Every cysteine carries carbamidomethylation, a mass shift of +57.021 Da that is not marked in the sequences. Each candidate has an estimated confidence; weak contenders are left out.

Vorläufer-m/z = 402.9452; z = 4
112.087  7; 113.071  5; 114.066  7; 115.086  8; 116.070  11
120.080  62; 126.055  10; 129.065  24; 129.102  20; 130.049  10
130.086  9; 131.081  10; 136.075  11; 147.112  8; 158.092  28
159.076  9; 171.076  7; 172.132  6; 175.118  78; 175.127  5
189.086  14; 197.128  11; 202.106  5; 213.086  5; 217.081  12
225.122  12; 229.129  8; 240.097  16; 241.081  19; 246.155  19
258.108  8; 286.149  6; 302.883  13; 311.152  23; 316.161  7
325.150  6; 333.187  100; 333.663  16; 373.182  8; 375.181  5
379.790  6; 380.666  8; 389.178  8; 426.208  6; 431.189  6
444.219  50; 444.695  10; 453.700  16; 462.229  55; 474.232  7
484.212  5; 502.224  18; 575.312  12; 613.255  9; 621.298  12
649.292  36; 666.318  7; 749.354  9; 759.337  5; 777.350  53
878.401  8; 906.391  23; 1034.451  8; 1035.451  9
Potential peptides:
  SEREFQEQLESAR, secure, 99%
Modified residues: none
Formula: C66H105N21O26
Precursor error: -1.4 ppm
Intensity explained: 72%
Bonds covered: 11 of 12
Protein match: Methylcrotonoyl-CoA carboxylase subunit alpha, mitochondrial (Mccc1, Q99MR8)
Taxon: Mus musculus
Precursor neutral mass: 1607.752 Da
Ion assignments:
| m/z | ion |
|---|---|
| 175.118 | y1 |
| 246.155 | y2 |
| 333.187 | y3 |
| 462.229 | y4 |
| 575.312 | y5 |
| 217.081 | b2 |
| 373.182 | b3 |
| 502.224 | b4 |
| 649.292 | b5 |
| 325.150 | b5^2+ |
| 777.350 | b6 |
| 389.178 | b6^2+ |
| 906.391 | b7 |
| 453.700 | b7^2+ |
| 1034.451 | b8 |
| 158.092 | y1-17 |
| 229.129 | y2-17 |
| 316.161 | y3-17 |
| 444.219 | y4-18 |
| 484.212 | b4-18 |
| 759.337 | b6-18 |
| 380.666 | b6-17^2+ |
| 444.695 | b7-18^2+ |
| 189.086 | a2 |
| 474.232 | a4 |
| 621.298 | a5 |
| 749.354 | a6 |
| 878.401 | a7 |
| 131.081 | SA-28 internal |
| 159.076 | SA internal |
| 240.097 | QE-18 internal |
| 258.108 | QE internal |
| 286.149 | ER internal |
| 112.087 | R-17 immonium |
| 120.080 | F immonium |
| 1035.451 | b8 isotope |

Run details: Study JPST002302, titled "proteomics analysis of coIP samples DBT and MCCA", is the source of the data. Sample organism: Mus musculus. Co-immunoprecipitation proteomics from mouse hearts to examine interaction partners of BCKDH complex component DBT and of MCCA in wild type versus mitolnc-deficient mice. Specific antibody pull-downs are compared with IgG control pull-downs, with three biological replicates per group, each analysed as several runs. Sample conditions: treatment: anti-MCCA antibody pull-down. Proteolysis: trypsin. How were the spectra acquired? On Q Exactive, using HCD.